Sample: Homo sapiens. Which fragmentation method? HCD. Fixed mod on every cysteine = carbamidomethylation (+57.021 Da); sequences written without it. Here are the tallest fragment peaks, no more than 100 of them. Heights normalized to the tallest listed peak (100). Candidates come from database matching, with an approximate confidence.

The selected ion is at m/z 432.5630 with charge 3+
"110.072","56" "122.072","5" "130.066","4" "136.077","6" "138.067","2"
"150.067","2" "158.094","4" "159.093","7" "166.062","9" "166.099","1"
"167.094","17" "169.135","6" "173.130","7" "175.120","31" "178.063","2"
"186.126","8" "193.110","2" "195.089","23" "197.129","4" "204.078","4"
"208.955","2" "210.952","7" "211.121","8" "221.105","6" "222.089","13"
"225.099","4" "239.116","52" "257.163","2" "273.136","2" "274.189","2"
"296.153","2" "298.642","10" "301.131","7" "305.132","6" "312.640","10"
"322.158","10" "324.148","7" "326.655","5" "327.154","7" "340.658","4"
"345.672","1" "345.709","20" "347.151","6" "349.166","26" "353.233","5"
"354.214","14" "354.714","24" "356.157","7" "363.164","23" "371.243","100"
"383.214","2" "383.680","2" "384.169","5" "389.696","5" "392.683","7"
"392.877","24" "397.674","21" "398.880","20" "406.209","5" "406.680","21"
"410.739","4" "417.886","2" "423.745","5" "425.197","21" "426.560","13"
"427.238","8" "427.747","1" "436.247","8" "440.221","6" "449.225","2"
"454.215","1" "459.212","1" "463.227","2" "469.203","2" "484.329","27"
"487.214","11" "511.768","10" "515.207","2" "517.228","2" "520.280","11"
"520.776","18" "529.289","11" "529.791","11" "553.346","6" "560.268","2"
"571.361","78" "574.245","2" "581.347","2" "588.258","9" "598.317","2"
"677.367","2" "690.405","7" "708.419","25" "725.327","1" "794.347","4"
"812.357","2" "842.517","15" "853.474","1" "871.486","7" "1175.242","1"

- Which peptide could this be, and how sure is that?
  {"THWYHSLPVR": "very high, 99%"}

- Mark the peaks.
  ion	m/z
y1	175.12
y2	274.19
y3	371.24
y3^2	186.13
y4	484.33
y5	571.36
y6	708.42
y6^2	354.71
y7	871.49
y7^2	436.25
y8^2	529.29
y9^3	398.88
b2	239.12
b3	425.20
b4	588.26
b5	725.33
b5^2	363.16
b6	812.36
b6^2	406.68
b7^2	463.23
y1-17	158.09
y2-17	257.16
y3-18	353.23
y3-17	354.21
y5-18	553.35
y6-18	690.41
y6-18^2	345.71
y7-18	853.47
y7-18^2	427.24
y8-18^2	520.28
y8-17^2	520.78
b2-18	221.11
b6-18	794.35
b6-18^2	397.67
b7-18^2	454.22
a2	211.12
a4	560.27
prec-18^3	426.56
int. PV-28	169.14
int. PV	197.13
int. HS	225.10
int. YH-28	273.14
int. HW-28	296.15
int. YH	301.13
int. HW	324.15
int. HWY	487.21
int. WYHS	574.25
H immonium	110.07
Y immonium	136.08
W immonium	159.09
y8^2+i	529.79